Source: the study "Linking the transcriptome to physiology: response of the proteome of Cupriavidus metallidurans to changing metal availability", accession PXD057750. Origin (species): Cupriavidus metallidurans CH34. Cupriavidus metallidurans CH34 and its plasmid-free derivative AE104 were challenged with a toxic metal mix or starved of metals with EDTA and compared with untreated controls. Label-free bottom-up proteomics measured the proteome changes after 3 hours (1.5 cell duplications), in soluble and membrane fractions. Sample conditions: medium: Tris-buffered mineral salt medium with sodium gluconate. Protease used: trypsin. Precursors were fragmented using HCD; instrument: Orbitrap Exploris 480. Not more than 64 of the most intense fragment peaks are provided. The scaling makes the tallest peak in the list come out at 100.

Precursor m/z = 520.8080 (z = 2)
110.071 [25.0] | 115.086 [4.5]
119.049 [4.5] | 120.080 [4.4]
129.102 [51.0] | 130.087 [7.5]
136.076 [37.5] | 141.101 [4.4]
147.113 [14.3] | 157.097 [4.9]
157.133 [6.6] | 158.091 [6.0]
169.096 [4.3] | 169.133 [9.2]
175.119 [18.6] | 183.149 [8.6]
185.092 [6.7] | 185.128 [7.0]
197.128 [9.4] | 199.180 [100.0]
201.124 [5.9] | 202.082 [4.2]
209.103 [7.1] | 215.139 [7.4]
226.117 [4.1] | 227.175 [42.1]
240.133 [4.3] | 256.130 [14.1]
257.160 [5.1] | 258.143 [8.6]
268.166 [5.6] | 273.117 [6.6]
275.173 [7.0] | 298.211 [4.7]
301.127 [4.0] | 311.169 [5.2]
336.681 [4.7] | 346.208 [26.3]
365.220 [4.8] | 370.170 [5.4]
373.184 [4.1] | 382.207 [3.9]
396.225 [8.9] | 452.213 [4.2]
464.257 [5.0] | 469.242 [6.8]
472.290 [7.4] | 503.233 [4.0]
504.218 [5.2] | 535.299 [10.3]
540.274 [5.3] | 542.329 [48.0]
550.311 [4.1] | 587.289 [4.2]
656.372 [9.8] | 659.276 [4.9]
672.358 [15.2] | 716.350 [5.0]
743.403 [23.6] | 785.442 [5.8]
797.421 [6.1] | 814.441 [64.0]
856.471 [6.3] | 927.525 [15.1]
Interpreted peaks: {"199.180": "a2", "814.441": "y8", "129.102": "y1-H2O", "542.329": "y5", "227.175": "b2", "346.208": "y3", "743.403": "y7", "927.525": "y9", "147.113": "y1", "656.372": "y6", "197.128": "internal-PV", "169.133": "internal-PV-CO", "396.225": "internal-PVAQ", "258.143": "y2-NH3", "130.087": "y1-NH3", "275.173": "y2", "185.128": "internal-LA", "157.133": "internal-LA-CO", "273.117": "internal-ASN", "797.421": "y8-NH3", "268.166": "internal-PVA", "370.170": "internal-ASNP", "311.169": "internal-NPV", "257.160": "y2-H2O", "298.211": "b3", "202.082": "internal-SN", "382.207": "internal-NPVA"}
Likeliest peptide: ILASNPVAQK, probability 0.99
Chemical formula: C46H81N13O14
Calculated mass: 1039.6026 Da
Error: -1.1 ppm
Backbone bonds with an ion: 8 of 9
Protein: Enzyme (Rmet_4770, Q1LDZ4)
Residues: 294-303
Taxon: Cupriavidus metallidurans
Measured neutral mass: 1039.601 Da
Further peaks fit a co-eluting peptide: SPAIHAAFAR [z=2] - y1 175.119, b2 185.092, b3 256.130, y5 535.299, y6 672.358, y7 785.442